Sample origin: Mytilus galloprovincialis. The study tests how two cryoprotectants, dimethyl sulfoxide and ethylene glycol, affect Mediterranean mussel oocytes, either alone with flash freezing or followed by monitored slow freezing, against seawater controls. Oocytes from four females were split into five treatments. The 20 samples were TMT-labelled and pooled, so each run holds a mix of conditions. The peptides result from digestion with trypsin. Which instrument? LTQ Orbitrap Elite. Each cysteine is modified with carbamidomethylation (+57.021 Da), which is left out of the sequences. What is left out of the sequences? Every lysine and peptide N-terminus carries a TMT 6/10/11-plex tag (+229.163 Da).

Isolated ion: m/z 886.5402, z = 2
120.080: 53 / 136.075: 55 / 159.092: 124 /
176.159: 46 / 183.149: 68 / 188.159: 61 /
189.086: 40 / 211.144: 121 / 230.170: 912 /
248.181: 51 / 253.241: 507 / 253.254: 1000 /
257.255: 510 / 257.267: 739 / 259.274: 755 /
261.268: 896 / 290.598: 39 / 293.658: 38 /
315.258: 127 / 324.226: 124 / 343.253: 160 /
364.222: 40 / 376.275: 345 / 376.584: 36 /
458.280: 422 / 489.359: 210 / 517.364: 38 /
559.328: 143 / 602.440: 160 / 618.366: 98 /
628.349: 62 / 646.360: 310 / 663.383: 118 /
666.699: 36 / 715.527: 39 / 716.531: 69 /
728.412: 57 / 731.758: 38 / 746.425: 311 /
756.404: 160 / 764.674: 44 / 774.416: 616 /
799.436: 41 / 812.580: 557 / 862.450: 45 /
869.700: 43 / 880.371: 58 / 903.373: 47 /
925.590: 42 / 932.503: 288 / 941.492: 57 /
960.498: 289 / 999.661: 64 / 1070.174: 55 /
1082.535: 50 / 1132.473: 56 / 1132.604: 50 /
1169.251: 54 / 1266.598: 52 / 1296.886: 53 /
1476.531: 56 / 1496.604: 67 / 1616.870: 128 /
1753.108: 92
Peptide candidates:
#1 LDTSQWPLLLK (99%)
Elemental formula: C78[13C]8H140N16[15N]2O21; Monoisotopic mass: 1771.0650 Da; Precursor error: +0.5 ppm; Share of listed intensity explained: 45%; Backbone bonds with an ion: 10 of 10; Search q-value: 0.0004; Protein: Dyskerin-like domain-containing protein (MGAL_10B092275A, A0A8B6CMR2); Protein's organism: Mytilus galloprovincialis; Measured neutral mass: 1771.066 Da
Ions assigned: intact tag (230.17), b5 (774.42), y5 (812.58), b2 (458.28), y1 (376.28), a5 (746.43), b4 (646.36), b6 (960.50), a6 (932.50), y2 (489.36), b5-H2O (756.40), y3 (602.44), b1 (343.25), b3 (559.33), a1 (315.26), imm W (159.09), int(PLL) (324.23), a4 (618.37), b4-H2O (628.35), y4 (715.53)